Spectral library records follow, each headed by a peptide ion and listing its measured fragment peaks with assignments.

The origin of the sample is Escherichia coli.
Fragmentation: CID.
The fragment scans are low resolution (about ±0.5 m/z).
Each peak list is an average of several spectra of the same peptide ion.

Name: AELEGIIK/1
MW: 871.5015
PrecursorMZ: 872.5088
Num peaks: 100
260.2 4
269.2 7
282.2 4
300.2 11
314.2 12 b(3)
353.0 10
366.2 4
367.2 4
368.2 8
369.1 5
371.2 7
373.3 5
380.1 4
382.2 12
385.3 7
395.2 8
411.1 11
413.2 9
425.2 9 b(4)-H2O
427.3 5
430.3 50 y(4)
431.4 9 y(4) M+1
437.1 7
439.2 6
443.2 6
454.2 4
455.3 7
456.3 5
464.2 6
465.5 4
466.2 11
472.2 5
478.2 4
479.2 4
481.5 7
482.2 28 b(5)-H2O
483.2 7 b(5)-H2O M+1
484.3 10
493.2 4
495.3 6
496.3 14
497.2 7
498.3 5
499.5 5
500.2 23 b(5)
501.2 5 b(5) M+1
506.1 6
510.4 5
511.3 22
512.3 6
524.2 30
525.2 7
526.2 5
538.2 4
541.3 6
542.3 7
550.2 5
552.2 4
559.3 16 y(5)
560.3 4 y(5) M+1
567.4 13
568.2 32
569.2 11
577.2 9
578.2 4
585.2 54 a(6)
586.3 13
595.2 48 b(6)-H2O
596.3 13 b(6)-H2O M+1
597.3 8
613.2 96 b(6)
614.3 21 b(6) M+1
624.3 8
637.2 8
643.4 18
644.2 12
653.3 5
655.4 4
672.4 100 y(6)
673.4 27 y(6) M+1
680.4 8
681.2 16
682.3 5
690.4 4
691.3 8
698.3 18
699.5 14
708.3 18 b(7)-H2O
709.4 6 b(7)-H2O M+1
726.3 32 b(7)
727.3 8 b(7) M+1
766.4 4
783.6 5
818.7 23
819.3 18
836.6 12
837.5 8
853.4 8
854.4 28
855.5 24
Match probability: 0.99

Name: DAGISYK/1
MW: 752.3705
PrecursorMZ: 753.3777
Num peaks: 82
244.2 4
267.9 2
276.4 1
279.0 1
292.5 2
304.3 2
310.2 20 y(2)
311.1 4
313.1 3
316.4 1
329.2 5
330.1 3
331.2 5
348.2 2
357.1 3
361.4 6
362.2 9
366.0 3
374.1 2
379.2 4
390.8 2
396.3 3
397.2 65 y(3)
398.3 5 y(3) M+1
399.5 1
401.1 5
402.1 2
403.0 2
407.1 2
413.4 1
416.3 4
419.2 7
426.2 5
431.3 3
435.4 2
444.1 5
446.4 2
448.0 1
458.2 8
459.2 5
472.1 3
475.5 7
476.2 51
476.9 11
482.4 1
490.2 4
492.4 5
492.8 2
494.2 3
500.4 2
502.1 3
505.3 4
510.3 7
542.9 1
544.3 5
561.2 2
562.3 3
563.2 2
567.4 22 y(5)
568.2 4
571.2 2
572.2 3
578.5 2
579.3 8 a(6)
580.6 2
589.3 16 b(6)-H2O
602.6 2
607.4 12 b(6)
608.3 5 b(6) M+1
620.6 2
638.4 100 y(6)
639.3 12 y(6) M+1
674.5 3
682.4 2
700.3 3
708.2 2
717.4 5
718.3 1
719.4 2
735.4 36 parent-H2O
736.3 35
737.4 6
Match probability: 0.99

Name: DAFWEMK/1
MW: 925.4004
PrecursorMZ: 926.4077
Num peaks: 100
278.2 8
289.1 7
299.1 7
306.2 3
316.1 16
317.1 3
332.7 4
334.1 17 b(3)
335.2 3
360.2 3
372.2 3
385.2 3
389.3 27
390.3 4
396.2 3
399.3 3
405.2 4
407.3 13
414.1 5
417.2 3
418.2 5
429.1 5
430.1 4
431.2 10
445.1 6
446.4 3
447.2 9
457.1 4
463.2 15
464.3 3
474.3 3
475.3 6
492.2 6
502.2 6
503.2 3
514.3 3
516.1 4
520.2 19 b(4)
521.2 3 b(4) M+1
530.3 5
531.0 3
532.2 6
534.1 11
535.3 3
544.3 3
549.2 3
557.4 3
558.2 9
559.3 3
560.1 6
562.2 9
572.2 3
575.5 4
576.2 7
586.3 3
588.2 4
593.3 42 y(4)
594.3 12 y(4) M+1
603.2 5
604.2 11
605.3 5
613.2 4
621.3 15 a(5)
631.2 26 b(5)-H2O
632.3 8 b(5)-H2O M+1
633.3 4
645.2 3
647.3 3
649.2 71 b(5)
650.3 15 b(5) M+1
651.3 3
663.3 3
665.3 5
673.2 7
687.2 9
688.3 3
691.1 5
734.4 3
735.3 6
736.3 4
740.3 32 y(5)
741.4 8 y(5) M+1
744.4 3
752.2 5
753.4 3
762.2 15 b(6)-H2O
763.3 4 b(6)-H2O M+1
776.5 3
780.3 27 b(6)
781.3 6 b(6) M+1
811.3 100 y(6)
812.3 26 y(6) M+1
847.4 3
860.3 3
873.4 10
890.3 35
891.1 14
908.4 37 parent-H2O
909.4 40 parent-NH3
910.3 12
Match probability: 0.99

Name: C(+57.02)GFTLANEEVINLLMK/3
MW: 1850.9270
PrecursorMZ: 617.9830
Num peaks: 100
278.3 9 y(2)
340.2 2
341.3 3
342.4 2
366.3 2
373.2 2
391.3 6 y(3)
415.8 2
444.1 3
447.1 4
453.0 2
466.2 3 b(4)
472.3 3
485.8 2
489.3 2
498.2 2
502.5 3
504.2 5
505.3 2
511.9 12 b(9)++
535.6 3
536.4 2
538.5 3
544.4 3
552.4 3
557.3 3
559.2 3
561.3 14 b(10)++ or b(5)-H2O
562.2 3
571.4 2
573.3 3
577.7 2
579.2 5
580.4 3
581.3 2
583.5 3
584.3 5
585.2 3
588.0 3
590.3 3
592.8 4
593.7 5
632.2 4
633.4 5
645.0 2
650.4 13 b(6)
651.3 2 b(6) M+1
675.0 9 b(12)++
676.0 3
711.7 4
714.4 2
715.6 2
717.7 3
722.0 3
723.0 4
731.5 100 y(6)
732.5 28 y(6) M+1
733.5 3
736.2 2
743.6 2
746.2 6
747.4 5
748.6 3
759.3 2
761.4 2
764.2 4
765.4 4
767.4 4
770.5 3
771.7 2
779.3 3
781.4 2
784.7 2
786.1 2
788.0 51 b(14)++
788.9 11
804.4 4
816.4 2
819.0 2
820.5 2
823.6 4
824.5 7
827.1 2
830.6 21 y(7)
831.6 6 y(7) M+1
832.5 2
853.9 7
893.4 4 b(8)
904.5 2
959.6 9 y(8)
960.6 5 y(8) M+1
1005.4 4
1006.5 2
1022.3 18 b(9)
1023.4 9 b(9) M+1
1024.5 4
1089.6 2
1104.4 2
1121.4 6
1122.5 4
Match probability: 0.99